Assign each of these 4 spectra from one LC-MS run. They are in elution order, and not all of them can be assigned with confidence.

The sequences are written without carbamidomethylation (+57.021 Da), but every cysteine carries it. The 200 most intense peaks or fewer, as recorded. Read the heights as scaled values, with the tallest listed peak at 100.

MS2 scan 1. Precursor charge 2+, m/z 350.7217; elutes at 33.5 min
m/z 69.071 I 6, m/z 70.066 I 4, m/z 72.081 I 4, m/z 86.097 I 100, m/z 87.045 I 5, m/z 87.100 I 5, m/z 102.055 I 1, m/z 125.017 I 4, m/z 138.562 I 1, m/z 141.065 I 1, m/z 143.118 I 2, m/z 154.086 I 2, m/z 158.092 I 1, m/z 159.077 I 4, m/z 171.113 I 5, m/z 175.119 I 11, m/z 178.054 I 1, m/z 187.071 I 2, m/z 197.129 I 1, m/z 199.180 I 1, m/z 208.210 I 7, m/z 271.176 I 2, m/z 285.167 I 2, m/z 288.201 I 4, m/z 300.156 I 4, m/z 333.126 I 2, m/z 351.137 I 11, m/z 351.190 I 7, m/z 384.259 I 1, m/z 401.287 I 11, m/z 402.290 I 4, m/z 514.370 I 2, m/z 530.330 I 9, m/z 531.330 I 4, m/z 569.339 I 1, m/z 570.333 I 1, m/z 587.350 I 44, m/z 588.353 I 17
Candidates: unknown
Measured neutral mass: 699.429 Da

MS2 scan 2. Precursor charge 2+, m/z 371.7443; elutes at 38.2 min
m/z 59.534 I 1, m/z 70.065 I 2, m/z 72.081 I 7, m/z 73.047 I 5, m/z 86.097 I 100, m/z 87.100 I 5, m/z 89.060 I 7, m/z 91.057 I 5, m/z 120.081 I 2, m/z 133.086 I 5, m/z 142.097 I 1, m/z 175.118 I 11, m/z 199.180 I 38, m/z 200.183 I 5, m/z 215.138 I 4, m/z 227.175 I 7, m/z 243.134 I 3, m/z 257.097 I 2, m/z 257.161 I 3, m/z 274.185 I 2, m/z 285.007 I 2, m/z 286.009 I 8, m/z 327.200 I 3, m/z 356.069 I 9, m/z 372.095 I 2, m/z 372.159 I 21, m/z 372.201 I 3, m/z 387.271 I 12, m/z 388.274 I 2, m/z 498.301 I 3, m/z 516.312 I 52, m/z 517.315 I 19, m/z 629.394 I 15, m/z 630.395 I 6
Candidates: unidentified
Measured neutral mass: 741.474 Da

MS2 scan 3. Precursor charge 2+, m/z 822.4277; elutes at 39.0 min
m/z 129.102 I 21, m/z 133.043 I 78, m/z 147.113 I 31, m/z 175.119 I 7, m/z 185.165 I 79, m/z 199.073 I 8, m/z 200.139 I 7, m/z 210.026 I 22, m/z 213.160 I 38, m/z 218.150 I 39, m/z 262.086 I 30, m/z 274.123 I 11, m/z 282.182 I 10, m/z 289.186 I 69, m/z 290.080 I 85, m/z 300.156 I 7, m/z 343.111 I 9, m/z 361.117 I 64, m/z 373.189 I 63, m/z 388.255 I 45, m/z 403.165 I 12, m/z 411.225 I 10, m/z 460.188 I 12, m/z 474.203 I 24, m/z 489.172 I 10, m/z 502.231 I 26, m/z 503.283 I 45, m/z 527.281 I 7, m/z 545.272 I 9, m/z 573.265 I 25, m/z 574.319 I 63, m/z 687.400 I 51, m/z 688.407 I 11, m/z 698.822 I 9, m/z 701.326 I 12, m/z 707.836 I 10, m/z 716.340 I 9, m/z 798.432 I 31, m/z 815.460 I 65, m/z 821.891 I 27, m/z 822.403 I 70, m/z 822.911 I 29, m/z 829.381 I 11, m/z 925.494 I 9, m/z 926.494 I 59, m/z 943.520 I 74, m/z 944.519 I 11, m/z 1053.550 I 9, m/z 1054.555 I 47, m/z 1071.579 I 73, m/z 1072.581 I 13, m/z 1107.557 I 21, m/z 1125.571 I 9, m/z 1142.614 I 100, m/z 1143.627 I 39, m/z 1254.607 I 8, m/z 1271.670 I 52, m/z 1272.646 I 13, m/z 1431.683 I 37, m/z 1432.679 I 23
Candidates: unknown
Measured neutral mass: 1642.841 Da

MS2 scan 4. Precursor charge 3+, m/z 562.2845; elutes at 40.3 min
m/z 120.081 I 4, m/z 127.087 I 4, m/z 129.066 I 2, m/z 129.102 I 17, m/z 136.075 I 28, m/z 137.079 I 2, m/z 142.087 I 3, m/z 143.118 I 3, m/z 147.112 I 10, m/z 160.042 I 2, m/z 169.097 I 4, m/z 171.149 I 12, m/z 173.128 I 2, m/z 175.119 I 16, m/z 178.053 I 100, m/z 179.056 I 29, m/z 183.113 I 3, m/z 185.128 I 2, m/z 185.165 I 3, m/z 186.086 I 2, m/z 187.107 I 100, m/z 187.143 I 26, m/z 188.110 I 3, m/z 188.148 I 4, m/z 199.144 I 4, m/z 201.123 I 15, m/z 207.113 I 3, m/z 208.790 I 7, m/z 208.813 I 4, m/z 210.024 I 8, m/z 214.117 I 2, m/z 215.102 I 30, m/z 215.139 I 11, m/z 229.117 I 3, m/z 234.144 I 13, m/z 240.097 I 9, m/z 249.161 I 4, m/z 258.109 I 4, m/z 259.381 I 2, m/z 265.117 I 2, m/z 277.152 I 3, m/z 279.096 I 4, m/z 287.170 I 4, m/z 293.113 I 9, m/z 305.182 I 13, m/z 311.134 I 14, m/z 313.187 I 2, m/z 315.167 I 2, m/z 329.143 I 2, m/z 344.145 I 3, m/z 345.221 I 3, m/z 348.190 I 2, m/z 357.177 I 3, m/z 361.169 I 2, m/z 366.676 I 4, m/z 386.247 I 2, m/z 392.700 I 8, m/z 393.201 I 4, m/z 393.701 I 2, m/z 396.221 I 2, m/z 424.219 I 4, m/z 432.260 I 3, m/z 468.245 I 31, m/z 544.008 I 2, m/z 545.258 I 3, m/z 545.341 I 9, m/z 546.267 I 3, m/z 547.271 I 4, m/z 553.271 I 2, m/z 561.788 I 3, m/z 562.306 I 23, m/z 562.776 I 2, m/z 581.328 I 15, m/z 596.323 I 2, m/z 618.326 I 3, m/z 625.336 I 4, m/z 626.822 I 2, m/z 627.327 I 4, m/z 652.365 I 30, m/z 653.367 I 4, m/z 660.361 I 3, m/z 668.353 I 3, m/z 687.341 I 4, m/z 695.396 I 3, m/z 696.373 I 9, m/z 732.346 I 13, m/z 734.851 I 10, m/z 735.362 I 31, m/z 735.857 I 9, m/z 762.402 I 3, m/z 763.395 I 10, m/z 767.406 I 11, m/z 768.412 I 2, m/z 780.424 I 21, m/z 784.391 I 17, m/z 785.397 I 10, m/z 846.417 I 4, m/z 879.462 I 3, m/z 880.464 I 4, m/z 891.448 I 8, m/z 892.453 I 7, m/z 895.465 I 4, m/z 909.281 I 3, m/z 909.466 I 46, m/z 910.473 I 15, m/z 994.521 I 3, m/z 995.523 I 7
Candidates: none found
Measured neutral mass: 1683.832 Da

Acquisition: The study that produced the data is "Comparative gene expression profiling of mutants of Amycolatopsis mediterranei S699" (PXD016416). organism=Amycolatopsis mediterranei S699. Recorded for this sample: material: cells. Enzyme used for proteolysis: trypsin. Which instrument? Q Exactive.